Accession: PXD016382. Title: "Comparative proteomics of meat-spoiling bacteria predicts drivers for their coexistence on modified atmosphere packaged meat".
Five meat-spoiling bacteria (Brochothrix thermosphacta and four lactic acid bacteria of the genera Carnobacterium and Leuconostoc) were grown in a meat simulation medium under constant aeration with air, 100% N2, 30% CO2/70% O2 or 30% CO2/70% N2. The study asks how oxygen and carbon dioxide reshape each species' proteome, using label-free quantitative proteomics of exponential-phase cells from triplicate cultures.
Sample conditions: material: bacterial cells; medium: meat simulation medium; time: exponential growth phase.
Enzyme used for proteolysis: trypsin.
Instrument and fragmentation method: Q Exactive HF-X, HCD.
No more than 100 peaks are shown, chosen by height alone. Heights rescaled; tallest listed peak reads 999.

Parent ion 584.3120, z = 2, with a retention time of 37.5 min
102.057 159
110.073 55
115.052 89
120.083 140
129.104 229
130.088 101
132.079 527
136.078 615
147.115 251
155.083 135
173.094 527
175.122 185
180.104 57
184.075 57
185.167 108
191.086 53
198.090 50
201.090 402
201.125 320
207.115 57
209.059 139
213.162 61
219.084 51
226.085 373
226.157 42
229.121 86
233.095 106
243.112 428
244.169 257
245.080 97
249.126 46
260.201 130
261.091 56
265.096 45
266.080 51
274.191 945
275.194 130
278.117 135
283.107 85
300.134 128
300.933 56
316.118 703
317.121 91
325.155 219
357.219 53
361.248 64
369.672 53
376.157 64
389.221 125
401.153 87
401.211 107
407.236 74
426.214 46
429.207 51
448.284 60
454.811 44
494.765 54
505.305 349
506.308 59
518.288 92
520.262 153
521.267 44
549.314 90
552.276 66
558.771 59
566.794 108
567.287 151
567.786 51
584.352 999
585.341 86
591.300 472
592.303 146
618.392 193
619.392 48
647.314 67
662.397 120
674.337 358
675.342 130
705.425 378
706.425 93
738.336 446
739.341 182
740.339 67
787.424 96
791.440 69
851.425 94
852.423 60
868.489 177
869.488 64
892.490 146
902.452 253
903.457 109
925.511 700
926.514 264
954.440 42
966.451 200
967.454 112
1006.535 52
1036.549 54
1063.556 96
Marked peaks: 147.115 (y1), 260.201 (y2), 361.248 (y3), 448.284 (y4), 505.305 (y5), 618.392 (y6), 705.425 (y7), 868.489 (y8), 925.511 (y9), 243.112 (b2), 300.134 (b3), 129.104 (y1-H2O), 130.088 (y1-NH3), 1036.549 (y10-NH3), 518.288 (y10-H2O++), 226.085 (b2-NH3), 283.107 (b3-NH3), 136.078 (imm(Y)), 506.308 (y5 M+1), 619.392 (y6 M+1), 706.425 (y7 M+1), 869.488 (y8 M+1), 926.514 (y9 M+1)
Proposed peptide: NQGYSLGSTIK
Reliability: firm, 99%
Modifications: none; Theoretical neutral mass: 1166.5932 Da; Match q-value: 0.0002; Species: Carnobacterium divergens; Order not shown by the fragments: N1-Q2
Probably mixed in: AEDIM(+15.99)AMDVR, charge 2, m/z 583.77; its peaks: 175.122 (y1), 201.090 (b2), 274.191 (y2), 316.118 (b3), 389.221 (y3), 429.207 (b4), 520.262 (y4), 591.300 (y5), 738.336 (y6), 851.425 (y7), 966.451 (y8)